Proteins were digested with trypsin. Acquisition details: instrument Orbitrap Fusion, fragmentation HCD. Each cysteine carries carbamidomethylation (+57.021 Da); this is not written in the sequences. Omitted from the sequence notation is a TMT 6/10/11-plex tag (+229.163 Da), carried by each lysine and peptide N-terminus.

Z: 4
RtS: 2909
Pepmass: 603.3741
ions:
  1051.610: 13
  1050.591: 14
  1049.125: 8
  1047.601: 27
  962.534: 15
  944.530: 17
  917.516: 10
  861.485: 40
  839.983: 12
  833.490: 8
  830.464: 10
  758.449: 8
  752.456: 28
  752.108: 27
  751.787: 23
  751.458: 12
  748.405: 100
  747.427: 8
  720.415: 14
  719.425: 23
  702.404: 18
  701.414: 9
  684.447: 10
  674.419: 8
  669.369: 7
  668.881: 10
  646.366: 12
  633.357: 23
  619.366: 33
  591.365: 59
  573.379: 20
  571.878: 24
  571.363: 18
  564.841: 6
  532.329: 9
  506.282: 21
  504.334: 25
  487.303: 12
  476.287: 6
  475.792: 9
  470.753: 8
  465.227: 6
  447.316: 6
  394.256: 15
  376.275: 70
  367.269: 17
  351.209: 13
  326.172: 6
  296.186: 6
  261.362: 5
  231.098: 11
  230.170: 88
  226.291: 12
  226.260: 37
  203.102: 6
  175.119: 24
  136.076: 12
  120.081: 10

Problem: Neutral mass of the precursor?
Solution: A neutral mass of 2409.467 Da follows from (m/z − 1.00728) × 4.

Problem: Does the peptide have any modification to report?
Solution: No reportable modification.

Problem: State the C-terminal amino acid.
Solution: K, that is, lysine.

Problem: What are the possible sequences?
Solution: AKEYLSDALLDKK
Estimated confidence: confident

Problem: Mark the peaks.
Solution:
intact tag: 230.170
y1+: 376.275
b7++: 633.357
y6++: 573.379
y2++: 367.269
b3++: 394.256
immonium Y: 136.076
b11-H2O++: 830.464
b8++: 668.881
b4++: 475.792
b5++: 532.329
y8++: 674.419

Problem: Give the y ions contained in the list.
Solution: y1, y2, y6 and y8.

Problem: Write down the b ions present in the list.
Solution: b3, b4, b5, b7 and b8.